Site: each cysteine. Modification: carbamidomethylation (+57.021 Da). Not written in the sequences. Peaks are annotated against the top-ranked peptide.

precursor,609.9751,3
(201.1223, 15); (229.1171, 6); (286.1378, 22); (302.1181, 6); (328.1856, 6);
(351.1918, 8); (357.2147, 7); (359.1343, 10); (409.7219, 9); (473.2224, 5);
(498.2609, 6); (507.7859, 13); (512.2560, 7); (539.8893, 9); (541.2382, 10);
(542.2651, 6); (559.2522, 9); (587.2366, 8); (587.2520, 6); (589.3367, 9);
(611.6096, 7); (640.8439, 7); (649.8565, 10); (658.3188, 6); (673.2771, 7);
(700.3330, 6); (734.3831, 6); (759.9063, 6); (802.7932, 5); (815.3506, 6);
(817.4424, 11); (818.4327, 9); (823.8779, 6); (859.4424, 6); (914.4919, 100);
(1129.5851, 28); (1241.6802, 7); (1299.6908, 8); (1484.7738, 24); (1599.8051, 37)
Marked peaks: {"a2": 201.1223, "b2": 229.1171, "int. GID": 286.1378, "int. IDV": 328.1856, "int. DWG": 359.1343, "a5": 559.2522, "b5": 587.2520, "y6": 589.3367, "y13-H2O^2": 640.8439, "y13^2": 649.8565, "b6": 700.3330, "y14-NH3^2": 734.3831, "b7": 815.3506, "y8": 817.4424, "y9": 914.4919, "y12": 1241.6802, "y14": 1484.7738, "y15": 1599.8051}
Plausible peptides: {"DLDWGIDVPVEGAEGKK": 0.99}
Mods: none
Formula: C81H126N20O28
Monoisotopic mass: 1826.9050 Da
Mass error: -0.9 ppm
Bond coverage: 9 of 16
From protein: Methionine--tRNA ligase (metG, A5FLM7)
Position in protein: 239-255
Protein's organism: Flavobacterium johnsoniae
Order taken from the database: D1-L2, V10-E11, G12-K17

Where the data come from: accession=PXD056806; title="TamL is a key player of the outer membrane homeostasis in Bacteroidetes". The material is from Flavobacterium johnsoniae. Sample conditions: medium: CYE medium. For digestion, trypsin was used. Note that the instrument was timsTOF Pro.